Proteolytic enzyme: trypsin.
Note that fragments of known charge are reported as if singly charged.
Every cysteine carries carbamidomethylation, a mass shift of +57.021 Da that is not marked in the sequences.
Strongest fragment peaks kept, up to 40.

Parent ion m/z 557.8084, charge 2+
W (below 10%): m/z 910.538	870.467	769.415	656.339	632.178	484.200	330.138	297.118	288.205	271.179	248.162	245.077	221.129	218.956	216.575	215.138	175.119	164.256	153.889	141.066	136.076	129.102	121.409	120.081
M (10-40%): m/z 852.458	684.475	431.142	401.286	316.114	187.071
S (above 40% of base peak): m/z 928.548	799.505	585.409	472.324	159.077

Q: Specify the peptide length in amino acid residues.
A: It contains 10 residues.

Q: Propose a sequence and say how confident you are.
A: DAEDVLALLR [confident]

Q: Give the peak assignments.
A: [(175.12, "y1"), (288.21, "y2"), (401.29, "y3"), (472.32, "y4"), (585.41, "y5"), (684.48, "y6"), (799.51, "y7"), (928.55, "y8"), (187.07, "b2"), (316.11, "b3"), (431.14, "b4"), (271.18, "y2-NH3"), (910.54, "y8-H2O"), (159.08, "a2"), (245.08, "internal ED")]

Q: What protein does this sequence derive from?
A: Uncharacterized protein LOC113507489 (LOC113507489, A0A7E5X0D1, Trichoplusia ni), residues 308 to 317.

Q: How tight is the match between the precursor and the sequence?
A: By calculation the m/z is 557.8088, which means an error of -0.7 ppm.

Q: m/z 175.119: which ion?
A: It is y1 at m/z 175.119: the last residue (R), charge 1+.